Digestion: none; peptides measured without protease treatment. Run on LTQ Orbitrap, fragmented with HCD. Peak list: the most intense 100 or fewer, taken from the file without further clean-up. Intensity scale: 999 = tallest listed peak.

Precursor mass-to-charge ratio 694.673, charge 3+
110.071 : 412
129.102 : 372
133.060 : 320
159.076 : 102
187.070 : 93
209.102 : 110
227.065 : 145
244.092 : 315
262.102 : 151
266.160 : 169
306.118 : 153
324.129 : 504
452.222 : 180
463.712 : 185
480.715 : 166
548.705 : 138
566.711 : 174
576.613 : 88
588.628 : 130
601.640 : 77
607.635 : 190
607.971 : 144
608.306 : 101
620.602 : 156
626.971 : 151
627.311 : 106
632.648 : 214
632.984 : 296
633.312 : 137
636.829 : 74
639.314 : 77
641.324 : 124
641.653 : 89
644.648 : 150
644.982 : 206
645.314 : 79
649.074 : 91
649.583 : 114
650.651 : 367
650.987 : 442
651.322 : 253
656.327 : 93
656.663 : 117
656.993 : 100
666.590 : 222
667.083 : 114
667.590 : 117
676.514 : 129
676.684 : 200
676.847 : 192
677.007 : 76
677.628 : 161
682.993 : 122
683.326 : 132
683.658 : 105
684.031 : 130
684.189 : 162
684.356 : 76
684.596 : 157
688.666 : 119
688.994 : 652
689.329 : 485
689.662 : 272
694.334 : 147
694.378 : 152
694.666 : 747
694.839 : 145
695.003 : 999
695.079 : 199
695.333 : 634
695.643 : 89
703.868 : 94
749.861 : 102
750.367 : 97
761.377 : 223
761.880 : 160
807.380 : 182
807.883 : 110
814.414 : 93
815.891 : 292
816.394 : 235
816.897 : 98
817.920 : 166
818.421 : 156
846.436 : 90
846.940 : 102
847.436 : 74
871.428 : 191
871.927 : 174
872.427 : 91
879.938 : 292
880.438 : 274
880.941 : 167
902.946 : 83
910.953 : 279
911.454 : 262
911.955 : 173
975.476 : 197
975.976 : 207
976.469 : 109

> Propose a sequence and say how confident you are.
{"DAHKSEVAHRFKDLGEEN": 0.99}

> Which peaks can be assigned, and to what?
110.071 = imm. H | 133.060 = y1+ | 159.076 = a2+ | 187.070 = b2+ | 209.102 = internal-AH | 244.092 = y2-H2O+ | 262.102 = y2+ | 266.160 = internal-HK | 306.118 = b3-H2O+ | 324.129 = b3+ | 452.222 = b4+ | 632.648 = y16+++ | 632.984 = y16+++ isotope | 656.327 = y17+++ | 656.663 = y17+++ isotope | 656.993 = y17+++ 2nd isotope | 688.666 = precursor-H2O+++ | 688.994 = precursor-NH3+++ | 689.329 = precursor-NH3+++ isotope | 689.662 = precursor-NH3+++ 2nd isotope | 694.666 = precursor+++ | 695.003 = precursor+++ isotope | 695.333 = precursor+++ 2nd isotope | 703.868 = b12++ | 761.377 = b13++ | 761.880 = b13++ isotope | 807.380 = y14-NH3++ | 807.883 = y14-NH3++ isotope | 815.891 = y14++ | 816.394 = y14++ isotope | 816.897 = y14++ 2nd isotope | 817.920 = b14++ | 818.421 = b14++ isotope | 846.436 = b15++ | 846.940 = b15++ isotope | 847.436 = b15++ 2nd isotope | 871.428 = y15-NH3++ | 871.927 = y15-NH3++ isotope | 872.427 = y15-NH3++ 2nd isotope | 879.938 = y15++ | 880.438 = y15++ isotope | 880.941 = y15++ 2nd isotope | 910.953 = b16++ | 911.454 = b16++ isotope | 911.955 = b16++ 2nd isotope